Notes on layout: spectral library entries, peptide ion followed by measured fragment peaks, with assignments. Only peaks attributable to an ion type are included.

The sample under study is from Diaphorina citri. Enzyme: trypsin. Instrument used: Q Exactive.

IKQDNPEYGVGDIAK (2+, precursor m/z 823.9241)
BEGIN PEAKS
  129.102: 88 y1-H2O
  130.086: 11 y1-NH3
  136.075: 8 immonium Y
  147.113: 21 y1
  218.151: 20 y2
  242.186: 25 b2
  244.093: 8 internal QD
  331.233: 8 y3
  358.136: 9 internal QDN
  370.245: 21 b3
  390.169: 9 internal PEY
  485.273: 25 b4
  503.285: 32 y5
  599.315: 20 b5
  659.374: 32 y7
  767.381: 27 y14^2
  815.405: 21 precursor-NH3^2
  951.482: 9 y9
  1048.528: 100 y10
  1162.567: 17 y11
  1277.595: 21 y12
  1316.615: 18 b12
  1388.652: 13 y13-NH3
  1405.659: 27 y13
END PEAKS
Assignment confidence: firm